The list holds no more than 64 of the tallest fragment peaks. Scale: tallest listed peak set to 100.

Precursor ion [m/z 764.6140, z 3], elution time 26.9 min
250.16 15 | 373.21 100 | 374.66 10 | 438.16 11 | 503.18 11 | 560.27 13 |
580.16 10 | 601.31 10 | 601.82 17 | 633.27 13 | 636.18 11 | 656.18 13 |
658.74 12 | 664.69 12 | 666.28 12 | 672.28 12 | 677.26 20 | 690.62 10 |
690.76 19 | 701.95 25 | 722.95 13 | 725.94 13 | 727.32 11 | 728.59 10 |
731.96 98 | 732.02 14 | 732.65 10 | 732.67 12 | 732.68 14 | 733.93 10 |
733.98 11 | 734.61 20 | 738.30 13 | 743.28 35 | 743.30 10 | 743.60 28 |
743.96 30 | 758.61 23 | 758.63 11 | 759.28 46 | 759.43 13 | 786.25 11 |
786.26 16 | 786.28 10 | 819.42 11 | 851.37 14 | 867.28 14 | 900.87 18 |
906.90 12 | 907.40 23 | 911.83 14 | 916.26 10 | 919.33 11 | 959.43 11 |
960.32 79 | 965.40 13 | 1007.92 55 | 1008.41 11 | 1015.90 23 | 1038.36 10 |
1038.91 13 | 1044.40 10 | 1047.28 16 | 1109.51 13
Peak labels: 373.21 -> y(3) +PEK, 851.37 -> y(7), 677.26 -> y(17)^3+, 580.16 -> b(5), 1047.28 -> b(8) +Y(+79.97)SH, 636.18 -> b(10)^2+ +HS, 664.69 -> b(11)^2+ +G, 867.28 -> b(14)^2+ +LEY, 960.32 -> b(16)^2+ +AD, 731.96 -> prec-98^3+, 743.28 -> prec-64^3+, 758.61 -> prec-18^3+
Putative peptide: M(+15.99)DDDSY(+79.97)SHHSGLEYADPEK, probability 55% or M(+15.99)DDDSYSHHS(+79.97)GLEYADPEK, probability 20% or M(+15.99)DDDSYS(+79.97)HHSGLEYADPEK, probability 5%
The doubt is over which residue is modified.
Source protein: Caveolin-2 (CAV2, P51636)
Location: 14-32
Precursor neutral mass: 2290.820 Da

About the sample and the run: The sample was prepared from Homo sapiens. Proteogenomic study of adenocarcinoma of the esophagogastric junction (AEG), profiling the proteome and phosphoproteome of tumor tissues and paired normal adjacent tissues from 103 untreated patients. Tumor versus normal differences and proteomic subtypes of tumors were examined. Cleavage enzyme: trypsin. The experiment used autoflex as its mass spectrometer.